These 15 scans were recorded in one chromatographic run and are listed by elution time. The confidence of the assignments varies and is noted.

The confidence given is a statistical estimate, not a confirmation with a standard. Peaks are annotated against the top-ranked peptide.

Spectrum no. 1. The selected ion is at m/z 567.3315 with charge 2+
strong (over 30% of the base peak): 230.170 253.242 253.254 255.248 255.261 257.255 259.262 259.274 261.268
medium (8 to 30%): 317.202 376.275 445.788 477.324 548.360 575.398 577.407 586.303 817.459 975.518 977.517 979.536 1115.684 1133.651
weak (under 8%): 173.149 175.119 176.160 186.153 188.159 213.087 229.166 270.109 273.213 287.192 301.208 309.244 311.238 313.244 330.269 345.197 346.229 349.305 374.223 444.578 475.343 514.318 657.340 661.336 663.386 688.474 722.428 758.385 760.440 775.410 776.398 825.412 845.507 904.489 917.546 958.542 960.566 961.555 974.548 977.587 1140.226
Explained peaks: y1 (376.275) | y2 (477.324) | y3 (548.360) | y4 (663.386) | y5 (760.440) | y6 (817.459) | b1 (317.202) | b2 (374.223) | b4 (586.303) | b5 (657.340) | b6 (758.385) | a2 (346.229) | prec (1133.651) | cleaved tag (230.170)
Call: (tmt)-SGPDATK(tmt) 90%

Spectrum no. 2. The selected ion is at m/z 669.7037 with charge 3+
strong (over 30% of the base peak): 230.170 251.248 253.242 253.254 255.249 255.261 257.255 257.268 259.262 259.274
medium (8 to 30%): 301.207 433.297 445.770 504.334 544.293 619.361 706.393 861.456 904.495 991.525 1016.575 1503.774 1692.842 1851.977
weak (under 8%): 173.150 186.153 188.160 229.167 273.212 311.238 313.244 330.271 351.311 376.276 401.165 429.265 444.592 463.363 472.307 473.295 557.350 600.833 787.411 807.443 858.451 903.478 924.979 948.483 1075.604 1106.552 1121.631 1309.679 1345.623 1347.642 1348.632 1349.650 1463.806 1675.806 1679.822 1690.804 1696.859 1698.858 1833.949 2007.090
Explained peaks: y1 (376.276) | y2 (433.297) | y3 (504.334) | y4 (619.361) | y5 (706.393) | y6 (807.443) | y7 (904.495) | y8 (991.525) | y9 (1106.552) | y10 (1463.806) | b1 (301.207) | b2 (429.265) | b3 (544.293) | b5 (1016.575) | b7^2 (600.833) | b10 (1503.774) | a1 (273.212) | prec (2007.090) | cleaved tag (230.170)
Call: (tmt)-AQDK(tmt)DSPTSDAGK(tmt) 99%

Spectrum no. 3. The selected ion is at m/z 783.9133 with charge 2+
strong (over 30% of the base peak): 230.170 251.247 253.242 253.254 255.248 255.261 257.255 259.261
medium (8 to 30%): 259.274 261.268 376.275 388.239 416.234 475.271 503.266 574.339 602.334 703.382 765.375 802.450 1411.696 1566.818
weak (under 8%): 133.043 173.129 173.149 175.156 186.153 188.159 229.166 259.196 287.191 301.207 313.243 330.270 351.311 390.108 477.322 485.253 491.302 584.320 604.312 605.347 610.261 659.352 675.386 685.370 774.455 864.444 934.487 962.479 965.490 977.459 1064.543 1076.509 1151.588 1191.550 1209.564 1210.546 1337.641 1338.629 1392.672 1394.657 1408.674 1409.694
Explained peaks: y1 (376.275) | y2 (491.302) | y3 (605.347) | y4 (765.375) | y5 (864.444) | y6 (965.490) | y8 (1151.588) | b1 (287.191) | b2 (416.234) | b3 (503.266) | b4 (602.334) | b5 (703.382) | b6 (802.450) | b7 (962.479) | b9 (1191.550) | b3-H2O (485.253) | b4-H2O (584.320) | b5-H2O (685.370) | a1 (259.196) | a2 (388.239) | a3 (475.271) | a4 (574.339) | a5 (675.386) | a6 (774.455) | a7 (934.487) | prec (1566.818) | internal C(cam)ND (390.108) | immonium C(cam) (133.043) | cleaved tag (230.170)
Call: (tmt)-GESVTVC(cam)NDK(tmt) 99%

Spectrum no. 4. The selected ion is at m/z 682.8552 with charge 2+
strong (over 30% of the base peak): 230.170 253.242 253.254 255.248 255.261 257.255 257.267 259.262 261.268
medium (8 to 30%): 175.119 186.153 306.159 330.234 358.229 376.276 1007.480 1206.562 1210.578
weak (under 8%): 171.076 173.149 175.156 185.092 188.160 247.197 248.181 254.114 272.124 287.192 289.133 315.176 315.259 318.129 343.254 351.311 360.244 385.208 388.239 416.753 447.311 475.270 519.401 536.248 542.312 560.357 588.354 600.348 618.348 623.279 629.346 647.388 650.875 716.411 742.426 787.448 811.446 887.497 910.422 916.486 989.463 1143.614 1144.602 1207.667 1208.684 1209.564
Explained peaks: y1 (175.119) | y2 (306.159) | y4 (536.248) | y5 (623.279) | y8 (910.422) | y9 (1007.480) | b1 (358.229) | b3 (542.312) | b4 (629.346) | b5 (742.426) | y2-NH3 (289.133) | y9-H2O (989.463) | b6-H2O (811.446) | a1 (330.234) | cleaved tag (230.170)
Call: (tmt)-QPSSISTEMR 90%

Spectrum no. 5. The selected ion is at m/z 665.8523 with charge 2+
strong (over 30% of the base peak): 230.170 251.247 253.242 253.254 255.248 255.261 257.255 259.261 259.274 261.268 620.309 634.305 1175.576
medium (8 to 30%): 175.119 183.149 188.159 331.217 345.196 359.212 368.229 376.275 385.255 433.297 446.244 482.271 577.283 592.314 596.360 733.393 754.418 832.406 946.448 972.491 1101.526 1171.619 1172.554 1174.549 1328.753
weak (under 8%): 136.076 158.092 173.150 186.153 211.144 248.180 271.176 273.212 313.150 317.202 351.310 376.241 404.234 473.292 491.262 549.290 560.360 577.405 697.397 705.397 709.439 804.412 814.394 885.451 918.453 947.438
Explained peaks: y1 (175.119) | y3 (385.255) | y6 (697.397) | y7 (754.418) | y9 (972.491) | b1 (359.212) | b2 (446.244) | b3 (577.283) | b4 (634.305) | b6 (832.406) | b7 (946.448) | y1-NH3 (158.092) | y2-NH3 (271.176) | y3-NH3 (368.229) | y4-NH3 (482.271) | b6-H2O (814.394) | a1 (331.217) | a3 (549.290) | a6 (804.412) | a7 (918.453) | cleaved tag (230.170)
Call: (tmt)-ESMGPTNPIR 99%

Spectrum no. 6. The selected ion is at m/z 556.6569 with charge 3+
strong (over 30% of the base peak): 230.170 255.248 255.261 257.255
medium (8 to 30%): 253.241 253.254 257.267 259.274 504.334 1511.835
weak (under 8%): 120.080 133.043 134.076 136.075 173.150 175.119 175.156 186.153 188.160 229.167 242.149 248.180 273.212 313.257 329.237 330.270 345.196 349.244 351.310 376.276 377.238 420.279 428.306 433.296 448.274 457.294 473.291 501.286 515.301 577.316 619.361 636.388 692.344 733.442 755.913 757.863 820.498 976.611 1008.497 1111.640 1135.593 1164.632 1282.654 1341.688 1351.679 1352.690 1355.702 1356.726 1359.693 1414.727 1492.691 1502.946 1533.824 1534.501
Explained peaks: y1 (376.276) | y2 (433.296) | y3 (504.334) | y4 (619.361) | y5 (976.611) | b1 (377.238) | b2 (448.274) | b3 (577.316) | b4 (692.344) | b6 (1164.632) | a1 (349.244) | a2 (420.279) | immonium F (120.080) | cleaved tag (230.170)
Call: (tmt)-FAEDK(tmt)DAGK(tmt) 90%

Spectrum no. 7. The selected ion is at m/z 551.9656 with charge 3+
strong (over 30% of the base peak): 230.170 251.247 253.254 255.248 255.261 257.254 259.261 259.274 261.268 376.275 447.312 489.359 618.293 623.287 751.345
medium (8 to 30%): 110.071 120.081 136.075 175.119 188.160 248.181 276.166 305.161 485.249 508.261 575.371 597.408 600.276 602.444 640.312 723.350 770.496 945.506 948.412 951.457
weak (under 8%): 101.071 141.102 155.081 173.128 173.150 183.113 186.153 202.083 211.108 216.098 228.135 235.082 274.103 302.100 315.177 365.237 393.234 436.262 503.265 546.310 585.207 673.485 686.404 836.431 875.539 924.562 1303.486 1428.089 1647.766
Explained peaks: y1 (376.275) | y2 (447.312) | y3 (575.371) | b1 (393.234) | b2 (508.261) | b3 (623.287) | b4 (751.345) | b6 (951.457) | y4-NH3 (686.404) | a1 (365.237) | a4 (723.350) | immonium Q (101.071) | immonium Y (136.075) | cleaved tag (230.170)
Call: (tmt)-YDDQLSQQAK(tmt) 99%

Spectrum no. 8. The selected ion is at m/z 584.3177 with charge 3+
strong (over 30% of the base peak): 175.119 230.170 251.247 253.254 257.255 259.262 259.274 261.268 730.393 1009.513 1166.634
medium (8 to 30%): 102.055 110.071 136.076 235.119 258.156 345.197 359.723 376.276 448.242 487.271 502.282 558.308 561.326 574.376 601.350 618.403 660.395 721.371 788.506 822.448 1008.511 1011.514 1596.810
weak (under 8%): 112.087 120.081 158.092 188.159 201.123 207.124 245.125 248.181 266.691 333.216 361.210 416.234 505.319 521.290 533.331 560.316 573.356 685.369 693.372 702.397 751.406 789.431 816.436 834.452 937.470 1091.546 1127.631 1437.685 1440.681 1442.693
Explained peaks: y1 (175.119) | y2^2 (266.691) | y4^2 (359.723) | y7 (1091.546) | b1 (361.210) | b2 (448.242) | b3 (561.326) | b4 (660.395) | b5 (789.431) | y1-NH3 (158.092) | y5-NH3 (816.436) | a1 (333.216) | a3 (533.331) | immonium E (102.055) | immonium R-NH3 (112.087) | cleaved tag (230.170)
Call: (tmt)-MSLVEEDGEK(tmt)R 90%

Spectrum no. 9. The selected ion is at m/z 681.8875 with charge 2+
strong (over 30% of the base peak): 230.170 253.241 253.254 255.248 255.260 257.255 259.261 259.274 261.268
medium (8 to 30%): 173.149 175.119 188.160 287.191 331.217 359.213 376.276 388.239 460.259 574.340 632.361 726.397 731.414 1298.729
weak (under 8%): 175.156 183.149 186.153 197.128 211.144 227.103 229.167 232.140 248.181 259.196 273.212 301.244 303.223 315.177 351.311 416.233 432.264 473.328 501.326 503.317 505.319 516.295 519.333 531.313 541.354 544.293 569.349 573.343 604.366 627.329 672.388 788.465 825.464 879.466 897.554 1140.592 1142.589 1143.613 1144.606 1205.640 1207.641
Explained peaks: y1 (376.276) | y2 (505.319) | y4 (731.414) | b1 (287.191) | b3 (531.313) | b4 (632.361) | a1 (259.196) | a3 (503.317) | a4 (604.366) | cleaved tag (230.170)
Call: (tmt)-GPFTPEEK(tmt) 90%

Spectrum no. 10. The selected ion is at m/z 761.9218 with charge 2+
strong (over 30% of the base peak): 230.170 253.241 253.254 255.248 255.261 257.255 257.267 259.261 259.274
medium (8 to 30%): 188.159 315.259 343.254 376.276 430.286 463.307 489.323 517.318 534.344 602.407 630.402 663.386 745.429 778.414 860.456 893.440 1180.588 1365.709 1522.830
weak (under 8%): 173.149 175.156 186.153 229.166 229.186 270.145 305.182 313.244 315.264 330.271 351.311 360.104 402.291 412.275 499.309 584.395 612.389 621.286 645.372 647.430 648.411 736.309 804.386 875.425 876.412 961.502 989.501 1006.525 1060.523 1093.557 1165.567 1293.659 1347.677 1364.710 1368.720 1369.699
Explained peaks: y1 (376.276) | y5 (778.414) | y6 (893.440) | y7 (1006.525) | y8 (1093.557) | y9 (1180.588) | b1 (343.254) | b2 (430.286) | b3 (517.318) | b4 (630.402) | b5 (745.429) | y6-H2O (875.425) | y6-NH3 (876.412) | y7-NH3 (989.501) | b2-H2O (412.275) | b3-H2O (499.309) | b4-H2O (612.389) | a1 (315.259) | a2 (402.291) | a3 (489.323) | a4 (602.407) | prec (1522.830) | cleaved tag (230.170)
Call: (tmt)-LSSIDADDTK(tmt) 45%; alternatively (tmt)-LSSIADDDTK(tmt) 30%
The order of two neighbouring residues is in doubt.

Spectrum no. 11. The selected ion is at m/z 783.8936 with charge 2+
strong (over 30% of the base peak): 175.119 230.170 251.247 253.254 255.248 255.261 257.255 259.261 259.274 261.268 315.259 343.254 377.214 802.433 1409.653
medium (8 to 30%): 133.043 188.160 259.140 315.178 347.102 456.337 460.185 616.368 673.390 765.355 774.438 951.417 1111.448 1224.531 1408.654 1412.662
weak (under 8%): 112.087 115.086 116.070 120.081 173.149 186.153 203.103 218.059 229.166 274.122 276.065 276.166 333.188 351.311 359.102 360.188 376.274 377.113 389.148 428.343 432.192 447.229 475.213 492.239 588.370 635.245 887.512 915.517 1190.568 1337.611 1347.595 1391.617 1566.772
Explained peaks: y1 (175.119) | y2 (276.166) | y3 (377.214) | y4 (492.239) | y6 (765.355) | y8 (951.417) | y9 (1111.448) | y10 (1224.531) | b1 (343.254) | b2 (456.337) | b3 (616.368) | b4 (673.390) | b5 (802.433) | b6 (915.517) | b8 (1190.568) | y2-NH3 (259.140) | y3-NH3 (360.188) | y4-NH3 (475.213) | y5-NH3 (635.245) | a1 (315.259) | a2 (428.343) | a3 (588.370) | a5 (774.438) | prec (1566.772) | internal C(cam)GE (347.102) | internal C(cam)DT-H2O (359.102) | internal C(cam)DT (377.113) | internal LC(cam)D (389.148) | internal IC(cam)GE (460.185) | immonium R-NH3 (112.087) | immonium C(cam) (133.043) | cleaved tag (230.170)
Call: (tmt)-LIC(cam)GELC(cam)DTTR 99%

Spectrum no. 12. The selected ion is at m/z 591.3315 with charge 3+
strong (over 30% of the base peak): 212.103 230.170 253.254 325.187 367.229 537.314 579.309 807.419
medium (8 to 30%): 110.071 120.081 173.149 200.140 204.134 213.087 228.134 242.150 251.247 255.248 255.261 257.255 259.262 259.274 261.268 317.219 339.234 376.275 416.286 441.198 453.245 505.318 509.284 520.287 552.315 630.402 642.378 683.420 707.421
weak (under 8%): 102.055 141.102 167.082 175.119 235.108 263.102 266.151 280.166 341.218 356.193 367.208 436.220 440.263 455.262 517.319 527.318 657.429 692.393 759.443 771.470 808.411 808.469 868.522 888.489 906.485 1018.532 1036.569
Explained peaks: y1 (376.275) | y2 (505.318) | y3 (642.378) | b3 (517.319) | b4 (630.402) | b5 (759.443) | b6 (888.489) | immonium E (102.055) | immonium H (110.071) | cleaved tag (230.170)
Call: (tmt)-ISSLEEELHEK(tmt) 90%

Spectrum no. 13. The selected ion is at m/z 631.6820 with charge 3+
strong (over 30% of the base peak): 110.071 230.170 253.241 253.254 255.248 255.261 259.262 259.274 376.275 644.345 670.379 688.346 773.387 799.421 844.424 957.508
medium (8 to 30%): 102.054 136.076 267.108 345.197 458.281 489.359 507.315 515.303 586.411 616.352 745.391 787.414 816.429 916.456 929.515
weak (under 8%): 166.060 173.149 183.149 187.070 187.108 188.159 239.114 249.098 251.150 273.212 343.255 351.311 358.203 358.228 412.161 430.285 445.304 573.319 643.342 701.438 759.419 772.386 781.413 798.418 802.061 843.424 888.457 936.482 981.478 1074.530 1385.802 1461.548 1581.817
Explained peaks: y1 (376.275) | y2 (489.359) | y3 (586.411) | y4 (701.438) | b1 (358.228) | b3 (573.319) | b4 (688.346) | b5 (787.414) | b6 (916.456) | a5 (759.419) | a6 (888.457) | immonium E (102.054) | immonium Y (136.076) | cleaved tag (230.170)
Call: (tmt)-QSQDVEIYDPIK(tmt) 99%
Likely also present: (tmt)-DLGEEALHEYMK(tmt), 3+, precursor 631.67. Ions: b2 (458.281) | y2 (507.315) | b3 (515.303) | b4 (644.345) | y3 (670.379) | b5 (773.387) | y4 (799.421) | b6 (844.424) | y5 (936.482) | b7 (957.508)

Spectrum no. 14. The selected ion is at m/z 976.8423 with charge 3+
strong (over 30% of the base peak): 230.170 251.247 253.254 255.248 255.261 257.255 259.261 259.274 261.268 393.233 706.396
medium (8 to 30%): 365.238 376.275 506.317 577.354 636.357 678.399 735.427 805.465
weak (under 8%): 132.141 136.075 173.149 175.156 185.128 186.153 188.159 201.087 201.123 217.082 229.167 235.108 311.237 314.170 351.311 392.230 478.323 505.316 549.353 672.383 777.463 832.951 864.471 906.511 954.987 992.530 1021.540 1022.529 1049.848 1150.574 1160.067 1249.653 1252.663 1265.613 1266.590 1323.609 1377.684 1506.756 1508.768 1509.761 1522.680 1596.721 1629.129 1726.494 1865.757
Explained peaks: y1 (376.275) | y2 (505.316) | y3 (636.357) | y4 (735.427) | y5 (864.471) | y6 (992.530) | b1 (393.233) | b2 (506.317) | b3 (577.354) | b4 (706.396) | b5 (805.465) | b6 (906.511) | b7 (1021.540) | b8 (1150.574) | b9 (1265.613) | a1 (365.238) | a2 (478.323) | a3 (549.353) | a4 (678.399) | internal LAE (314.170) | internal EGK(tmt)Q (672.383) | immonium Y (136.075) | cleaved tag (230.170)
Call: (tmt)-YLAEVTDEDGAEGK(tmt)QEVMEK(tmt) 99%

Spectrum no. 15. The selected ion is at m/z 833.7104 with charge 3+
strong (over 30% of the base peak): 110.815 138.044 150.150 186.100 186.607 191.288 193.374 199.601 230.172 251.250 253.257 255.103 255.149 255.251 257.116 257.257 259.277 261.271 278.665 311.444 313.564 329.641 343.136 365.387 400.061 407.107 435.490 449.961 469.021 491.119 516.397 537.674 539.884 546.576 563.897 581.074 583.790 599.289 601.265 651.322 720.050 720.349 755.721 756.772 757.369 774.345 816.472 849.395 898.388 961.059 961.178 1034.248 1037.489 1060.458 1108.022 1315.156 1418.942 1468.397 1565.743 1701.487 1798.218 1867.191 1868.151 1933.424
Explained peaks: y7 (757.369) | y10 (1060.458) | b3 (651.322) | b5 (898.388) | cleaved tag (230.172)
Call: (tmt)-EYEC(cam)SLEDALMGDTGGYFGR 90%

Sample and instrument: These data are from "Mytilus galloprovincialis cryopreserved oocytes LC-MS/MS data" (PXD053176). The sample was taken from Mytilus galloprovincialis. Conditions of this sample: material: oocytes; multiplexed conditions: seawater control, DMSO 1.5 M, ethylene glycol 1.5 M, each cryoprotectant with flash freezing or monitored slow freezing; fraction: 3. The protein sample was treated with trypsin for digestion. The data come from LTQ Orbitrap Elite.